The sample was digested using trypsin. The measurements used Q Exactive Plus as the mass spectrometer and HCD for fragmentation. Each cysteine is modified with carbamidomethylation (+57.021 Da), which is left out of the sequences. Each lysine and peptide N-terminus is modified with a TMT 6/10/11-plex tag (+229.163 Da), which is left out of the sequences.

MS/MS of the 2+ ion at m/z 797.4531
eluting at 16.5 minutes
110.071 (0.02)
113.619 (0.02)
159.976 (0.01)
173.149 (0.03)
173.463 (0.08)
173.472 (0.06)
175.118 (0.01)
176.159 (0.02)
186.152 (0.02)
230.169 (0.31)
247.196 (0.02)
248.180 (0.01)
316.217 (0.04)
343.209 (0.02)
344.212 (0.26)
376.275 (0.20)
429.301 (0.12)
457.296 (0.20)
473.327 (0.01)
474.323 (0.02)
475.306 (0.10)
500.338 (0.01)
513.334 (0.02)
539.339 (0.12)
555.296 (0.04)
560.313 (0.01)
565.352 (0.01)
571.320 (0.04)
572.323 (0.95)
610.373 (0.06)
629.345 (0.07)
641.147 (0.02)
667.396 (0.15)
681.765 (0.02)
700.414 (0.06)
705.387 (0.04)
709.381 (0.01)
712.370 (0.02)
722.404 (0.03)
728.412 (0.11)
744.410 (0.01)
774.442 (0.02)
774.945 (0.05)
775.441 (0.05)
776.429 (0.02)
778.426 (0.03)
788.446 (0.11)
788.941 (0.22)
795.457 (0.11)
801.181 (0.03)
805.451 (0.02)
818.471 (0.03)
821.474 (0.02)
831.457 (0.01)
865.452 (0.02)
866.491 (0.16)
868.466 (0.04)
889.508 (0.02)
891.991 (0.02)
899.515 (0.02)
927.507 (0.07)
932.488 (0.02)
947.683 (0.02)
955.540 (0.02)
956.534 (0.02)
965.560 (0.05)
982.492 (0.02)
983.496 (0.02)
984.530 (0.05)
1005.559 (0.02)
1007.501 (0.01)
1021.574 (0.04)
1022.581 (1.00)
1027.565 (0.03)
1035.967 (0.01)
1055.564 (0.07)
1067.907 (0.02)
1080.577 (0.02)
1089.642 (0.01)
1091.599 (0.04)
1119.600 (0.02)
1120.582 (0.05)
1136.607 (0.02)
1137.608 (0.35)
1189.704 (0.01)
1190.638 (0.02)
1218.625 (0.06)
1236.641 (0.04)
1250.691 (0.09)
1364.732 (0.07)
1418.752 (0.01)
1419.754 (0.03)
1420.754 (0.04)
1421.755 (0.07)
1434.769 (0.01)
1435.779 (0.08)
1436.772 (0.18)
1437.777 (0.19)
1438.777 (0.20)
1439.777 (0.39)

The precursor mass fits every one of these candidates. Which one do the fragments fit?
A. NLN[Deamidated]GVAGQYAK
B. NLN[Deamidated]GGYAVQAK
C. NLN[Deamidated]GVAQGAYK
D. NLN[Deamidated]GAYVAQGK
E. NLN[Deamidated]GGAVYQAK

Select C (NLN[Deamidated]GVAQGAYK). Totals of matched b and y ions: 15 for A, 10 for B, 19 for C, 10 for D and 10 for E.

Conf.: 99%
Matched peaks: 376.275 y1, 539.339 y2, 610.373 y3, 667.396 y4, 795.457 y5, 866.491 y6, 965.560 y7, 1022.581 y8, 1137.608 y9, 1250.691 y10, 344.212 b1, 457.296 b2, 572.323 b3, 629.345 b4, 728.412 b5, 927.507 b7, 984.530 b8, 1055.564 b9, 1218.625 b10, 778.426 y5-NH3, 1005.559 y8-NH3, 1120.582 y9-NH3, 555.296 b3-NH3, 316.217 a1, 429.301 a2, 700.414 a5, 899.515 a7, 956.534 a8, 1027.565 a9, 1190.638 a10, 788.446 precursor-H2O^2, 788.941 precursor-NH3^2, 230.169 whole tag